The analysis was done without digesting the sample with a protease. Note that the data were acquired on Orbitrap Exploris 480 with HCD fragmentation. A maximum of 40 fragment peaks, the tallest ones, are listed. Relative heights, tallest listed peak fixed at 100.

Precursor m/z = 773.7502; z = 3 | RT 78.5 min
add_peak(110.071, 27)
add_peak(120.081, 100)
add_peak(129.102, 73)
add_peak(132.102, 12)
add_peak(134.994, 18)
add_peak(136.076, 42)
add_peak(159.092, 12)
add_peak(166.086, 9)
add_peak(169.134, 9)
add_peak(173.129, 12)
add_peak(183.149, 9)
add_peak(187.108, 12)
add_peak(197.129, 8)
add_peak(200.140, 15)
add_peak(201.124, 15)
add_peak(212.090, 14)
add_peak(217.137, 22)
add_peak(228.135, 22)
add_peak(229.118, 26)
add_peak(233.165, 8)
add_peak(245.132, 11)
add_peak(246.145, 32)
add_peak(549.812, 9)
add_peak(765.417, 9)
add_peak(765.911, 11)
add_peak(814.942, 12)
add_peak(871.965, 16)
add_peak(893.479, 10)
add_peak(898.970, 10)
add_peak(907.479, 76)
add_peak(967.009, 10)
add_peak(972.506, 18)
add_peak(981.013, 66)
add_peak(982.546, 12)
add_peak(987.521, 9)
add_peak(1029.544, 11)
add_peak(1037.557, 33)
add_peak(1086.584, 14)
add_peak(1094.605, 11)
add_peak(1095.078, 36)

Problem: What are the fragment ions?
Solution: 120.08 = imm F | 132.10 = y1 | 173.13 = int SI-28 | 201.12 = int SI | 217.14 = a2 | 228.14 = y2-18 | 229.12 = y2-17 | 245.13 = b2 | 246.15 = y2 | 814.94 = b14^2 | 871.97 = b15^2 | 898.97 = b16-17^2 | 907.48 = b16^2 | 972.51 = b17-17^2 | 981.01 = b17^2 | 1029.54 = y18-17^2 | 1037.56 = b18^2 | 1094.61 = y19^2

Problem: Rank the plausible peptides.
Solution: MLESIRKEVKGDLENAFLNL
Confidence: 99%
Competing matches: none

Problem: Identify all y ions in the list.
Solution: y1, y2 and y19.

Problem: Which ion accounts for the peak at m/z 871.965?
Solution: m/z 871.965 is labelled b15^2, which refers to the first 15 residues (MLESIRKEVKGDLEN), charge 2+.